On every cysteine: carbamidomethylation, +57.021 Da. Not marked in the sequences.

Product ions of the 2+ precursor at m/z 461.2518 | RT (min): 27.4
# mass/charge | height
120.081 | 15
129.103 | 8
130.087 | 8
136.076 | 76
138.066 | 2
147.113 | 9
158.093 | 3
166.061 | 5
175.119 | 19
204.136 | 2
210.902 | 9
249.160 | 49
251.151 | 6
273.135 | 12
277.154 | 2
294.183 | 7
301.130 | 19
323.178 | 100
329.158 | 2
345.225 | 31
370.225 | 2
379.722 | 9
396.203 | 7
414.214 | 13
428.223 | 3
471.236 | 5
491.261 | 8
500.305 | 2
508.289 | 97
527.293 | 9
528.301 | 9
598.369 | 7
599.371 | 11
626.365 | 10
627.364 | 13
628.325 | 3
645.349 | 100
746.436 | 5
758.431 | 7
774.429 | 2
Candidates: {"YIHYGIR": "99%"}
Calculated monoisotopic mass: 920.4868 Da; Explained intensity: 80%; Protein's organism: Brucella abortus; Precursor neutral mass: 920.489 Da
Labelled peaks: 175.12 -> y(1), 345.23 -> y(3), 508.29 -> y(4), 645.35 -> y(5), 323.18 -> y(5)²⁺, 758.43 -> y(6), 379.72 -> y(6)²⁺, 277.15 -> b(2), 414.21 -> b(3), 158.09 -> y(1)-NH3, 491.26 -> y(4)-NH3, 628.33 -> y(5)-NH3, 396.20 -> b(3)-H2O, 249.16 -> a(2), 251.15 -> int(IH), 273.14 -> int(HY-CO), 301.13 -> int(HY), 471.24 -> int(IHYG), 136.08 -> Imm-Y

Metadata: The sample comes from Brucella abortus. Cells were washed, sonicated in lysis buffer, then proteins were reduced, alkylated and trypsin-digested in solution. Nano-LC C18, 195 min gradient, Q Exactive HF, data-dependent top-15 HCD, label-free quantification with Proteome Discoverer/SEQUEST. Conditions of this sample: strain: 104-M; material: cells. Protease: trypsin.